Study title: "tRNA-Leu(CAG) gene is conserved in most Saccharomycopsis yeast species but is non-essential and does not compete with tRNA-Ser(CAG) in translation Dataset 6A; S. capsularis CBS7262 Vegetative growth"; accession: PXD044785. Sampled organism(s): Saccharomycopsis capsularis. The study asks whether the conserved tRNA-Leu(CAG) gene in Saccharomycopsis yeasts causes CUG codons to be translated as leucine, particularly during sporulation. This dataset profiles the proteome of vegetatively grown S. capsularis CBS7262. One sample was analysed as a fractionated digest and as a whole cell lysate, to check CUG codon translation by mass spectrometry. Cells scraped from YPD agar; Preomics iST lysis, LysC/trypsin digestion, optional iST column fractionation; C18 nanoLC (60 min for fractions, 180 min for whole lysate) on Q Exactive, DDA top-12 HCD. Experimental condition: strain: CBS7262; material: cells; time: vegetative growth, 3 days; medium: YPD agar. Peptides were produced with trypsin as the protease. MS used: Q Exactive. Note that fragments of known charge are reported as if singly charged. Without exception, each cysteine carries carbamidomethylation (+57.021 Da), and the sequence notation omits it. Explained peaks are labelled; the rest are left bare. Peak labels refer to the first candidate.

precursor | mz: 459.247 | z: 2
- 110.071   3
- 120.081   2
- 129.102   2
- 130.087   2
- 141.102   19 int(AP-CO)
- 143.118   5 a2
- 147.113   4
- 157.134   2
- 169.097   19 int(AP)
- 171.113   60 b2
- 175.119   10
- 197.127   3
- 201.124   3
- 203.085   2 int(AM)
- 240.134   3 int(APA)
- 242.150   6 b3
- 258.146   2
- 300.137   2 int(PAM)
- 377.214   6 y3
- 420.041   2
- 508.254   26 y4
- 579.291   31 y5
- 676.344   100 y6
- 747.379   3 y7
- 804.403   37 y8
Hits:
1. IGAPAMTSR[Methyl]: outside chance